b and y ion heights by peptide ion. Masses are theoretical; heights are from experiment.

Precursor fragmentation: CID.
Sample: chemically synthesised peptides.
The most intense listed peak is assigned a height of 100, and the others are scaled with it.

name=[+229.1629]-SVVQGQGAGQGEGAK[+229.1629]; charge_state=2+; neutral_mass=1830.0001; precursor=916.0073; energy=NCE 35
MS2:
317.202(28) b1
376.276(31) y1
416.271(57) b2
447.313(10) y2
504.334(73) y3
515.339(64) b3
594.812(1) y11(2+)
633.377(12) y4
643.398(74) b4
658.841(1) y12(2+)
690.398(58) y5
700.419(25) b5
708.376(1) y13(2+)
757.910(3) y14(2+)
818.457(10) y6
828.478(65) b6
875.478(70) y7
885.499(29) b7
946.516(24) y8
956.536(46) b8
1003.537(90) y9
1013.558(17) b9
1131.596(14) y10
1141.616(39) b10
1188.617(100) y11
1198.638(10) b11
1316.676(38) y12
1327.680(46) b12
1384.702(8) b13
1415.744(36) y13
1455.739(21) b14
1514.812(10) y14
$$$$

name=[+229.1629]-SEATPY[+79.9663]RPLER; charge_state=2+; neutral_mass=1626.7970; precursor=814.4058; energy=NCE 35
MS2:
304.162(22) y2
317.202(12) b1
417.246(6) y3
446.245(58) b2
457.218(5) y6(2+)
505.745(7) y7(2+)
514.298(66) y4
517.282(46) b3
556.268(7) y8(2+)
557.760(13) b7(2+)
591.787(15) y9(2+)
606.287(8) b8(2+)
618.330(100) b4
656.308(13) y10(2+)
670.399(22) y5
715.382(17) b5
727.350(99) b10(2+)
913.429(27) y6
958.412(6) b6
1010.482(100) y7
1111.530(29) y8
1114.513(29) b7
1182.567(51) y9
1211.566(3) b8
1311.609(4) y10
1324.650(15) b9
1453.693(77) b10
$$$$

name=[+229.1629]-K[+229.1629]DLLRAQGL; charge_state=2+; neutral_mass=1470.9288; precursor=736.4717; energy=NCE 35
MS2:
464.815(3) b4(2+)
542.866(15) b5(2+)
544.320(5) y5
578.384(10) b6(2+)
587.428(15) b1
642.414(35) b7(2+)
657.404(23) y6
670.924(31) b8(2+)
702.455(100) b2
770.488(89) y7
815.539(4) b3
885.515(11) y8
928.623(6) b4
$$$$

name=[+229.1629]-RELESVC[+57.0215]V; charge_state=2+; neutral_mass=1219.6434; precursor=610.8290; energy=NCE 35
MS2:
278.117(20) y2
379.224(26) b4(2+)
386.271(6) b1
422.740(17) b5(2+)
464.217(4) y4
472.274(22) b6(2+)
515.314(9) b2
552.289(100) b7(2+)
593.260(7) y5
628.398(6) b3
706.344(2) y6
757.441(13) b4
844.473(7) b5
943.541(30) b6
$$$$

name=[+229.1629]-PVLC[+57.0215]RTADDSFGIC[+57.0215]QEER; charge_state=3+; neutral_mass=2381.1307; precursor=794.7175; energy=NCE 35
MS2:
304.162(11) y2
417.692(2) y6(2+)
426.291(9) b2
428.257(6) b5(2+)
433.204(3) y3
446.203(2) y7(2+)
478.781(3) b6(2+)
514.300(5) b7(2+)
519.737(3) y8(2+)
539.375(8) b3
561.263(4) y4
563.253(3) y9(2+)
571.813(100) b8(2+)
620.767(8) y10(2+)
629.327(99) b9(2+)
672.843(11) b10(2+)
678.280(5) y11(2+)
699.406(18) b4
713.799(4) y12(2+)
721.293(13) y5
746.377(11) b11(2+)
764.323(37) y13(2+)
774.888(30) b12(2+)
831.430(16) b13(2+)
834.377(5) y6
842.373(5) y14(2+)
855.507(2) b5
891.399(18) y7
911.445(11) b14(2+)
922.389(3) y15(2+)
956.555(2) b6
975.474(14) b15(2+)
978.931(9) y16(2+)
1027.592(10) b7
1028.465(13) y17(2+)
1038.467(6) y8
1039.995(42) b16(2+)
1104.517(40) b17(2+)
1125.499(76) y9
1142.619(4) b8
1240.526(35) y10
1257.646(6) b9
1355.553(2) y11
1491.746(1) b11
1527.638(1) y13
$$$$

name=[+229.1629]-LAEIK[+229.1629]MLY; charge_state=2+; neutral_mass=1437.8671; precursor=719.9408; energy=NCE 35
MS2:
295.165(2) y2
343.254(31) b1
392.235(1) y4(2+)
414.291(19) b2
426.206(11) y3
448.777(1) y5(2+)
507.342(99) b5(2+)
513.299(1) y6(2+)
543.334(46) b3
572.862(100) b6(2+)
629.404(91) b7(2+)
656.418(19) b4
783.464(24) y4
896.548(31) y5
1013.676(2) b5
1025.590(17) y6
1096.627(44) y7
1144.716(2) b6
$$$$

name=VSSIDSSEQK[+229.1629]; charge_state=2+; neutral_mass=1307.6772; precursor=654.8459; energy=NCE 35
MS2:
274.140(7) b3
376.276(90) y1
387.224(8) b4
404.224(5) y5(2+)
461.738(12) y6(2+)
502.251(30) b5
504.334(95) y2
518.280(19) y7(2+)
561.796(46) y8(2+)
589.283(17) b6
605.312(33) y9(2+)
633.377(90) y3
676.315(9) b7
720.409(57) y4
805.357(13) b8
807.441(66) y5
922.468(100) y6
933.416(31) b9
1035.552(12) y7
1122.584(6) y8
$$$$

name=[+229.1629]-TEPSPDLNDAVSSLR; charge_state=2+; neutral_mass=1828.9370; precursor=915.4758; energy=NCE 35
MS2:
331.218(8) b1
375.235(2) y3
431.225(1) y8(2+)
460.260(58) b2
462.267(5) y4
487.767(1) y9(2+)
545.280(2) y10(2+)
557.313(4) b3
561.336(7) y5
593.807(4) y11(2+)
632.373(70) y6
644.345(13) b4
685.849(8) y13(2+)
741.398(2) b5
747.400(10) y7
750.370(7) y14(2+)
856.425(67) b6
861.442(10) y8
969.509(7) b7
974.527(64) y9
1083.552(7) b8
1089.553(3) y10
1186.606(22) y11
1198.579(53) b9
1269.616(7) b10
1273.638(8) y12
1368.684(10) b11
1370.691(100) y13
1455.716(4) b12
1499.734(4) y14
1542.749(2) b13
1655.833(7) b14
$$$$

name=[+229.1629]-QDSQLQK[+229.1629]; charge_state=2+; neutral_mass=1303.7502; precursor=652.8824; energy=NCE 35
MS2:
358.229(19) b1
373.242(2) y4(2+)
376.276(36) y1
473.256(100) b2
474.272(21) y6(2+)
504.334(29) y2
560.288(15) b3
617.418(48) y3
688.346(17) b4
745.477(8) y4
801.430(25) b5
832.509(75) y5
929.489(26) b6
947.536(42) y6
$$$$

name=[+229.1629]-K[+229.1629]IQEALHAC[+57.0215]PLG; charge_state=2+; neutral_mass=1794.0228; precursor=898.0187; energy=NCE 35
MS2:
286.176(2) y3
446.207(7) y4
517.244(1) y5
571.371(25) b6(2+)
587.428(5) b1
639.900(57) b7(2+)
654.303(11) y6
675.419(65) b8(2+)
700.512(6) b2
755.434(100) b9(2+)
767.387(4) y7
803.961(4) b10(2+)
828.571(4) b3
838.424(5) y8
860.503(39) b11(2+)
957.613(10) b4
1028.651(12) b5
1141.734(35) b6
1208.609(2) y11
1278.793(12) b7
1349.831(14) b8
1509.861(2) b9
$$$$

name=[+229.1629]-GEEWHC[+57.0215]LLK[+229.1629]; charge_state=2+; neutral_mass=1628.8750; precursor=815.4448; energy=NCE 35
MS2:
287.192(3) b1
376.276(100) y1
381.741(2) y4(2+)
416.234(31) b2
450.270(2) y5(2+)
489.360(54) y2
514.727(7) b6(2+)
543.310(10) y6(2+)
545.277(72) b3
571.269(6) b7(2+)
602.444(36) y3
607.831(8) y7(2+)
627.811(24) b8(2+)
672.353(6) y8(2+)
731.356(55) b4
762.474(75) y4
868.415(53) b5
899.533(59) y5
1028.446(28) b6
1085.613(60) y6
1141.530(28) b7
1214.655(19) y7
1254.614(57) b8
$$$$

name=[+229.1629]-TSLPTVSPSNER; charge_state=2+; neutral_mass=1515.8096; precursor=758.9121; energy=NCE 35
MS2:
331.218(9) b1
418.250(29) b2
505.237(1) y4
531.334(39) b3
602.289(10) y5
628.387(3) b4
689.321(15) y6
729.434(8) b5
788.390(4) y7
828.503(16) b6
889.437(5) y8
915.535(19) b7
986.490(100) y9
1099.620(12) b9
1186.606(16) y11
1213.663(2) b10
1342.705(8) b11
$$$$